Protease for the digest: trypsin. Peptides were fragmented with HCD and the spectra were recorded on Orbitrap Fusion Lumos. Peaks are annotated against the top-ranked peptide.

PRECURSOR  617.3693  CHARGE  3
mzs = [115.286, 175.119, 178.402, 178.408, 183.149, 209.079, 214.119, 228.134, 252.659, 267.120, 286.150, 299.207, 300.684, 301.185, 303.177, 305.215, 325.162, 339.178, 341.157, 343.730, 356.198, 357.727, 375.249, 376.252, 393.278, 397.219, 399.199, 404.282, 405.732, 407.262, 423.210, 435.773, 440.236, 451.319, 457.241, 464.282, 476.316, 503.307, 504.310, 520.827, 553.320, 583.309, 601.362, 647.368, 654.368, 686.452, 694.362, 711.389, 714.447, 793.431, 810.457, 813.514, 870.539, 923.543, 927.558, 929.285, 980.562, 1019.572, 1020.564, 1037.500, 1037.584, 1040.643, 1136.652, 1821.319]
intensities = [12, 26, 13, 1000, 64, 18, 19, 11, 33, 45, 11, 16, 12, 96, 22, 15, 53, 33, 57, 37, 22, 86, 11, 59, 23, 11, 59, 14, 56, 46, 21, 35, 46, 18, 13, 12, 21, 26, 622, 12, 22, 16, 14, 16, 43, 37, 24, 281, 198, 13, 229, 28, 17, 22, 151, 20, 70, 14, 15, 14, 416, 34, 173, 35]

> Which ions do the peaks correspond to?
ion	m/z
y1	175.119
y2	303.177
y3	440.236
y4	553.320
y5	654.368
y6	711.389
y6^2	356.198
y7	810.457
y7^2	405.732
y8	923.543
y9	980.562
y10	1037.584
y11	1136.652
b1	376.252
b2	504.310
b3	601.362
b4	714.447
b5	813.514
b6	870.539
b7	927.558
b8	1040.643
y2-NH3	286.150
y3-NH3	423.210
y6-NH3	694.362
y7-NH3	793.431
y7-NH3^2	397.219
y10-H2O	1019.572
y10-NH3	1020.564
a2	476.316
a4	686.452
VGG internal	214.119
GGI internal	228.134
cleaved tag	305.215

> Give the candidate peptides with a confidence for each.
(+304.21)-AQPLVGGIVGTLHQR
Match confidence: 0.99
Could also be: -

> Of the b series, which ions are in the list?
b1, b2, b3, b4, b5, b6, b7 and b8.

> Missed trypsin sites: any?
No missed sites.

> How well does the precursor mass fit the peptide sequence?
The theoretical value, m/z 617.3692, yields a relative error of +0.1 ppm.